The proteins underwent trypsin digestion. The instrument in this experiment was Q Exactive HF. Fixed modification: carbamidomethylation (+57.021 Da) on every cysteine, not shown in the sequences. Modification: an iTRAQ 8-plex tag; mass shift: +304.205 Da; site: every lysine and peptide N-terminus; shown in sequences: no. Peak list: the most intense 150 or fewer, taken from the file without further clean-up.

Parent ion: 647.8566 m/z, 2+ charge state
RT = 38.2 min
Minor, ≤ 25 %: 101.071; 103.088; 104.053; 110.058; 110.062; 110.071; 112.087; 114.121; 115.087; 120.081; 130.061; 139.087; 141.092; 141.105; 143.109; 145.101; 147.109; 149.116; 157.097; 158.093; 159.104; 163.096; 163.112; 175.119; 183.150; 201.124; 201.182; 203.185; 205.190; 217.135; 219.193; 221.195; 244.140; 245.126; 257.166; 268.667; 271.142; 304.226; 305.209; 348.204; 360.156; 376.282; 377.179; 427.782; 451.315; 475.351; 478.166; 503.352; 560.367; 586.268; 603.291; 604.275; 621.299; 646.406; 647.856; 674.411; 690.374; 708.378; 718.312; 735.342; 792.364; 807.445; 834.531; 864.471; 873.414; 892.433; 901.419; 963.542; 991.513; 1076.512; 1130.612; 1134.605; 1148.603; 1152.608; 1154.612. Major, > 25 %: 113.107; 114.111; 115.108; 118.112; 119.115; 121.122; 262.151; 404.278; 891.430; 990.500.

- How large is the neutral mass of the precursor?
  Taking the proton mass 1.00728 off the m/z and then multiplying by 2 gives 1293.699 Da.

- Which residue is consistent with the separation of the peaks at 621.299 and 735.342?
  The gap equals 114.043 and corresponds to asparagine (N), which has a residue mass of 114.043.

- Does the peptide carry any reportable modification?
  No modifications to list.

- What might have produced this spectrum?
  VVGNPFDSR
How sure: 99%

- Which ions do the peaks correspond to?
  y2 (262.151) | reporter (113.107) | reporter (115.108) | reporter (114.111) | reporter (118.112) | reporter (119.115) | reporter (121.122) | b1 (404.278) | y8 (891.430) | y1 (175.119) | y7 (792.364) | y3-NH3 (360.156) | b4 (674.411) | y5 (621.299) | y5-NH3 (604.275) | y2-NH3 (245.126) | p²⁺ (647.856) | a1 (376.282) | y1-NH3 (158.093) | imm. R-NH3 (112.087) | y3 (377.179) | y6 (735.342) | b2 (503.352) | y6-NH3 (718.312) | reporter (114.121) | a2 (475.351) | y2-H2O (244.140) | y8 13C (892.433) | b3 (560.367) | y8-H2O (873.414) | y5-H2O (603.291) | internal-VG (157.097) | internal-VGN (271.142)

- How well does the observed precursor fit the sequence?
  Compared with the calculated m/z (647.8565), the error amounts to +0.2 ppm.

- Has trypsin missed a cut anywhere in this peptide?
  None present.

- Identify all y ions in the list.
  y1, y2, y3, y5, y6, y7 and y8.

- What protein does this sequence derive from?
  aldehyde dehydrogenase (NAD(+)) (ALDH2, A0A8C2RNY7), residues 350 to 358.